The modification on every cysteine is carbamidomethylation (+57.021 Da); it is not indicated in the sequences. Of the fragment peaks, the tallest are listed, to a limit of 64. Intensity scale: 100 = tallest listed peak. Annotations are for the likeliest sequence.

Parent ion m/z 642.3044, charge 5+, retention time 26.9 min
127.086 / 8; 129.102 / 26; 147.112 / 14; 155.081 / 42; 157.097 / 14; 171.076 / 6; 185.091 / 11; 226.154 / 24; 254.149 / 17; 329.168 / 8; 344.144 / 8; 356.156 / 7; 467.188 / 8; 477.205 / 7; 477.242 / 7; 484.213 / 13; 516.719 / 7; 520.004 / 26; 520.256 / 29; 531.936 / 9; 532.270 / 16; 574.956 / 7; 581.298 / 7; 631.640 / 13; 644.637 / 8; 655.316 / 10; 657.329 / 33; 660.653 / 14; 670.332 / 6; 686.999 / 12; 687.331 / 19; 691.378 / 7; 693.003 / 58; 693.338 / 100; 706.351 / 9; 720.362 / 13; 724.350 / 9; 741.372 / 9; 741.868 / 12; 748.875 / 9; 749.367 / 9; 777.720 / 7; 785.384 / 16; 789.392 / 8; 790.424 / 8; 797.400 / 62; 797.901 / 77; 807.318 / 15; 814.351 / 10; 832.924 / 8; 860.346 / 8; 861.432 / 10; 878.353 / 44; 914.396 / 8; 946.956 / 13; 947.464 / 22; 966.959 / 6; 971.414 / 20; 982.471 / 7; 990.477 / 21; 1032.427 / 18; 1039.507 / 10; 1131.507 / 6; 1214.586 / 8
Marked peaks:
- y1-H2O+, 129.10
- y1+, 147.11
- internal PGV, 254.15
- internal PSGN, 356.16
- y8-H2O++, 477.24
- internal PSGNGA, 484.21
- b10++, 516.72
- y15+++, 531.94
- y15+++ 13C, 532.27
- y19+++, 631.64
- y20+++, 660.65
- y21+++, 693.00
- y21+++ 13C, 693.34
- y13++, 720.36
- y14++, 748.88
- y15++, 797.40
- y15++ 13C, 797.90
- b7+, 807.32
- b8-CH4SO+, 814.35
- y16++, 832.92
- b8-H2O+, 860.35
- y17++, 861.43
- b8+, 878.35
- y19++, 946.96
- y19++ 13C, 947.46
- y20++, 990.48
- b10+, 1032.43
- b11+, 1131.51
- y11+, 1214.59
Proposed sequence: KM(+15.99)EEESGAPGVPSGNGAPGPKGEGERPAQNEK
How sure: highly likely
Modifications: oxidation on M2
Elemental formula: C131H211N41O51S
Calculated mass: 3206.4898 Da
Error: -1.3 ppm
Bond coverage: 13 of 31
From protein: Heterogeneous nuclear ribonucleoprotein M (HNRNPM, P52272)
Location: 17-48
Species: Homo sapiens
Measured neutral mass: 3206.486 Da
Residues the ladder does not order: K1-G7, P9-G10, G14-N15, P20-K21, G22-E31

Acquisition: Organism: Homo sapiens. Conditions of this sample: clinical group: histologically normal; time: fetal; material: liver; extract: basic reversed-phase peptide fractionation; method: basic reversed-phase fractionation, LTQ Orbitrap Elite; fraction: 01. Note that fragmentation was by HCD.